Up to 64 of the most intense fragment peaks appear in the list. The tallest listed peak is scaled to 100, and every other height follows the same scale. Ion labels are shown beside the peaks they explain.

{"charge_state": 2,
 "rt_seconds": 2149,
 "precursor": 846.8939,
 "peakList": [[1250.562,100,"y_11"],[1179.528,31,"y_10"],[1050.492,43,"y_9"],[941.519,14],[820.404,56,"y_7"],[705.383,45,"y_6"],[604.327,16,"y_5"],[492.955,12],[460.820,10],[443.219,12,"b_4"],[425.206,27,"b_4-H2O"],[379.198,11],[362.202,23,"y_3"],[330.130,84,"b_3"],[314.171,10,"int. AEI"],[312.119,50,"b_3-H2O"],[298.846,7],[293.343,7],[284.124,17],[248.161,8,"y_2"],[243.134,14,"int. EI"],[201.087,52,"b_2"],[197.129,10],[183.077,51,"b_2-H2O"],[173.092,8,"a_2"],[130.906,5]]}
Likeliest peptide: EAEIAETEN[Deamidated]TLENTK
Confidence: confident
Molecular formula: C69H113N17O32; Share of listed intensity explained: 87%; Backbone bonds with an ion: 10 of 14; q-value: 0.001; Protein's organism: Plasmodium falciparum; Measured neutral mass: 1691.773 Da; Order not fixed by the main ion series: E1-A2, T7-E8, L11-E12, T14-K15

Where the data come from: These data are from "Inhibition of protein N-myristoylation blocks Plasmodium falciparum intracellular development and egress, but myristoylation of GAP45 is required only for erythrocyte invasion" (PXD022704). The sample originates from Plasmodium falciparum 3D7. Sample conditions: strain: 3D7; material: schizont-stage parasites (saponin-lysed infected erythrocytes); treatment: vehicle (DMSO); time: 11 hours labelling, 34 to 45 hours post-invasion; medium: RPMI 1640 with Albumax II; extract: YnMyr-labelled proteins, neutravidin enriched. The peptides result from digestion with trypsin. Instrument | Q Exactive.